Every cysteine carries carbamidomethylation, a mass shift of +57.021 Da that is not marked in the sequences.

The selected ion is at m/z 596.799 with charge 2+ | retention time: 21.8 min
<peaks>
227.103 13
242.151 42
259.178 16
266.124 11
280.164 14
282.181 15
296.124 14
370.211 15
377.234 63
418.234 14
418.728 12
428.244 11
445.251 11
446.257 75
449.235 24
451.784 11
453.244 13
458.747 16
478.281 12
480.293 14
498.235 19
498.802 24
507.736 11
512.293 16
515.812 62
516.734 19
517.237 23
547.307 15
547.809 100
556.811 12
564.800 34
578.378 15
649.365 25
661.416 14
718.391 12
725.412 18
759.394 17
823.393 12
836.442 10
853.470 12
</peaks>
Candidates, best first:
1. AGLQM(+15.99)K(+4.03)S(+79.97)PEK(+4.03) (confidence 0.99)
Modified residues: oxidation on M5, a SILAC label on K6, phosphorylation on S7 and a SILAC label on K10
Bonds covered: 4 of 9
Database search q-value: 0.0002
From protein: Pygopus homolog 2 (PYGO2, Q9BRQ0)
Taxon: Homo sapiens
Order taken from the database: A1-L3, M5-K6, P8-K10
Peak labels:
prec-H3PO4(2+)	547.809
y4-H3PO4	446.257
y3	377.234
b3	242.151
prec-CH4SO(2+)	564.800
b6	649.365
y6-H3PO4	725.412
y6-CH4SO	759.394
y9-H3PO4(2+)	512.293
y5-H3PO4	578.378
b4	370.211
int M(+15.99)K(+4.03)	280.164
int PE	227.103
b5-CH4SO	453.244
y6	823.393
y7-H3PO4	853.470
b7-H3PO4	718.391

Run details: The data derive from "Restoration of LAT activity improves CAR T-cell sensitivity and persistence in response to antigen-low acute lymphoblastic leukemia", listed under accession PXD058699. The sample analysed here came from Homo sapiens. Sample conditions: strain: Jurkat (CD22BBz CAR clone) co-incubated with NALM6; material: cells; time: 15 min co-incubation; extract: phosphopeptides (TiO2 and Fe-NTA enrichment); fraction: high pH fraction 11. Enzymatic digestion was performed using trypsin. The mass spectrometer used was Q Exactive HF-X, with HCD as the fragmentation method.